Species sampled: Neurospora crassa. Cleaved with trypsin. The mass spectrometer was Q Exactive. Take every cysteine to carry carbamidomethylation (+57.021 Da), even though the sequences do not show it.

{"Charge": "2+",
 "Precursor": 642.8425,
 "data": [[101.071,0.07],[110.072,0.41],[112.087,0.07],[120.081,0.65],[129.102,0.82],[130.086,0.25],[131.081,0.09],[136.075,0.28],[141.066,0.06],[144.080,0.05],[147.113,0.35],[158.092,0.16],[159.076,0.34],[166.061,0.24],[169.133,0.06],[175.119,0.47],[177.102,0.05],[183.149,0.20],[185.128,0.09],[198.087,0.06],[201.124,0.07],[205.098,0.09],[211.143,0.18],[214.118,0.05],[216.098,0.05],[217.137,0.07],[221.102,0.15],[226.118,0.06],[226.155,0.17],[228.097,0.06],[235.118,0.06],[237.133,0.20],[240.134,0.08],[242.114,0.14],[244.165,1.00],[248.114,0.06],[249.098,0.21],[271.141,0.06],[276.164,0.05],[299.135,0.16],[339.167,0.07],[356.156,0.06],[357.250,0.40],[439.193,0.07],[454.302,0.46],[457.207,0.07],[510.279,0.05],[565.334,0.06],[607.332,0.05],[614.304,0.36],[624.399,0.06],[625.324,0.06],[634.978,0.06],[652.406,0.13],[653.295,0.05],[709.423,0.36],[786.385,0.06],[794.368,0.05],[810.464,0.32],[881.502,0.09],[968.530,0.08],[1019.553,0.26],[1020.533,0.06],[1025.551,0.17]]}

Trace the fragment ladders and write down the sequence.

The precursor m/z of 642.8425 at charge 2+ translates to a neutral mass of 1283.670 Da.

Reading from the C-terminal end, the y series starts at water plus a proton (19.018):
y1 147.113: +128.095 = K
y2 244.165: +97.052 = P
y3 357.250: +113.085 = L/I
y4 454.302: +97.052 = P
y6 652.406: +198.104 = tentatively P + T, order unknown
y7 709.423: +57.017 = G
y8 810.464: +101.041 = T
y9 881.502: +71.038 = A
y10 968.530: +87.028 = S
y11 1025.551: +57.021 = G
What remains between the final y ion and the whole peptide (MH+)? 259.13 = tentatively K + M, order unknown

So far the sequence reads [gap 259.13]GSATG[gap 198.104]PLPK, with masses in place of the unread parts. I and L are not distinguished.

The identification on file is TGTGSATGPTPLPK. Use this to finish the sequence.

259.13 Da is TGT, whose residues add up to 259.117.
198.104 Da is PT, whose residues add up to 198.100.
Calculated mass 1283.672 Da; observed 1283.670 Da.

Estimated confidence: firm
Annotated peaks: y1 147.113, y2 244.165, y3 357.250, y4 454.302, y6 652.406, y7 709.423, y8 810.464, y9 881.502, y10 968.530, y11 1025.551, b2 159.076, y1-H2O 129.102, y1-NH3 130.086, y2-H2O 226.155, b2-H2O 141.066, b3-H2O 242.114, b4-H2O 299.135, b6-H2O 457.207, a2 131.081, int(GTG-H2O) 198.087, int(GTG) 216.098